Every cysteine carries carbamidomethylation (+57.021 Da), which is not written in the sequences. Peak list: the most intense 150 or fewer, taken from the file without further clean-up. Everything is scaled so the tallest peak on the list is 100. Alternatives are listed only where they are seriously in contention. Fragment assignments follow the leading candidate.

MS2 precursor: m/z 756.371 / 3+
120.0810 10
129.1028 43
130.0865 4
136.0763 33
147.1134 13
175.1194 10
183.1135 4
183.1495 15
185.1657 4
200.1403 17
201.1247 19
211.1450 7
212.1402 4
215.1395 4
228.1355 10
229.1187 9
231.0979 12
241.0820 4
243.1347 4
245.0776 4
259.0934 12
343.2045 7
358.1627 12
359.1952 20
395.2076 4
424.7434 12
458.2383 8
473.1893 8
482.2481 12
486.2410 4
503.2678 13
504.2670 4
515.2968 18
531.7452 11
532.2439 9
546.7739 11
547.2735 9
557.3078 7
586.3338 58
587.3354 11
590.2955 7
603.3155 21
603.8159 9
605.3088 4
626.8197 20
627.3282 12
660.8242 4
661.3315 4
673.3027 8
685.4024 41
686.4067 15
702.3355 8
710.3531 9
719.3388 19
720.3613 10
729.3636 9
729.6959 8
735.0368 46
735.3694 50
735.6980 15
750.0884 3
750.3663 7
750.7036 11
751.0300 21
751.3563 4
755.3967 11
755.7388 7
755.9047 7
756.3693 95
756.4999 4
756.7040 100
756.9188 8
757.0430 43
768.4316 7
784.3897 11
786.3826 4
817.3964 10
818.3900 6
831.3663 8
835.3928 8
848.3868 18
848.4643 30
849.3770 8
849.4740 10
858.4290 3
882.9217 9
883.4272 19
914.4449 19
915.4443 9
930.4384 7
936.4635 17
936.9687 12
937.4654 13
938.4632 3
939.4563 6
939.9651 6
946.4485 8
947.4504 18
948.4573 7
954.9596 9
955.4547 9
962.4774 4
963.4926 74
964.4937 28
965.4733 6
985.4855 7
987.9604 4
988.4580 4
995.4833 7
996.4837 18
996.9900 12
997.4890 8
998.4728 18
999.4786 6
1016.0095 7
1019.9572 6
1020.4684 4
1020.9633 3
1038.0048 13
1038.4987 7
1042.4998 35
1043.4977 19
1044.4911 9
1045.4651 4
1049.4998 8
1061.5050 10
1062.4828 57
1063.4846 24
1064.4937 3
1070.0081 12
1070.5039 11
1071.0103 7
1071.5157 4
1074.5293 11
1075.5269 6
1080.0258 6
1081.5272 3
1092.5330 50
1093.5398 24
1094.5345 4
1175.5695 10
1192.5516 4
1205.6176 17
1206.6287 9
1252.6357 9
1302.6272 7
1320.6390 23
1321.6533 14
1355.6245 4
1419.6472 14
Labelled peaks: 147.1134 (y1 +K); 359.1952 (y3 +PD); 515.2968 (y4 +R); 586.3338 (y5 +A); 685.4024 (y6 +V); 343.2045 (y6(2+)); 848.4643 (y7 +Y); 424.7434 (y7(2+)); 963.4926 (y8 +D); 482.2481 (y8(2+)); 1092.5330 (y9 +E); 546.7739 (y9(2+)); 1205.6176 (y10 +L); 603.3155 (y10(2+)); 1320.6390 (y11 +D); 660.8242 (y11(2+)); 710.3531 (y12(2+) +V); 882.9217 (y15(2+) +SEE); 939.4563 (y16(2+) +L); 996.4837 (y17(2+) +N); 1070.0081 (y18(2+) +M[+15.9949]); 503.2678 (b4); 590.2955 (b5 +S); 719.3388 (b6 +E); 848.3868 (b7 +E); 947.4504 (b8 +V); 1062.4828 (b9 +D); 531.7452 (b9(2+)); 1175.5695 (b10 +L); 1419.6472 (b12 +ED); 954.9596 (b16(2+)); 129.1028 (y1-H2O); 130.0865 (y1-NH3); 1074.5293 (y9-H2O); 1302.6272 (y11-H2O); 987.9604 (y17-NH3(2+)); 1038.0048 (y18-CH4SO(2+)); 1061.5050 (y18-NH3(2+)); 212.1402 (b2-CH4SO); 486.2410 (b4-NH3); 243.1347 (b4-H2O(2+)); 784.3897 (b7-CH4SO); 831.3663 (b7-NH3); 930.4384 (b8-NH3); 1045.4651 (b9-NH3); 735.0368 (precursor-CH4SO(3+)); 750.3663 (precursor-H2O(3+)); 750.7036 (precursor-NH3(3+)); 756.3693 (precursor(3+)); 183.1135 (internal-LS-H2O); 200.1403 (internal-NL-CO); 201.1247 (internal-LS); 228.1355 (internal-NL); 229.1187 (internal-EV); 231.0979 (internal-EE-CO); 241.0820 (internal-EE-H2O); 245.0776 (internal-ED); 259.0934 (internal-EE); 358.1627 (internal-EEV); 473.1893 (internal-EEVD); 136.0763 (imm. Y); 504.2670 (b4 iso1); 532.2439 (b9(2+) iso1); 547.2735 (y9(2+) iso1); 587.3354 (y5 iso1); 603.8159 (y10(2+) iso1); 661.3315 (y11(2+) iso1); 686.4067 (y6 iso1); 735.3694 (precursor-CH4SO(3+) iso1); 735.6980 (precursor-CH4SO(3+) iso2); 756.7040 (precursor(3+) iso1); 757.0430 (precursor(3+) iso2); 849.4740 (y7 iso1); 883.4272 (y15(2+) iso1); 939.9651 (y16(2+) iso1); 948.4573 (b8 iso1); 955.4547 (b16(2+) iso1); 964.4937 (y8 iso1); 988.4580 (y17-NH3(2+) iso1); 996.9900 (y17(2+) iso1); 997.4890 (y17(2+) iso2); 1038.4987 (y18-CH4SO(2+) iso1); 1063.4846 (b9 iso1); 1064.4937 (b9 iso2); 1070.5039 (y18(2+) iso1); 1071.0103 (y18(2+) iso2); 1071.5157 (y18(2+) iso3); 1075.5269 (y9-H2O iso1); 1093.5398 (y9 iso1); 1094.5345 (y9 iso2); 1206.6287 (y10 iso1); 1321.6533 (y11 iso1)
Sequence: KM[+15.9949]NLSEEVDLEDYVARPDK, 0.99
Mods: oxidation on M2
Formula: C96H155N25O36S
Cleavages seen: 17 of 18
Protein match: 26S proteasome regulatory subunit 6B (PSMC4, P43686)
Protein's organism: Homo sapiens
Measured neutral mass: 2266.091 Da

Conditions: Taxonomy: Homo sapiens. Fragmentation used: HCD.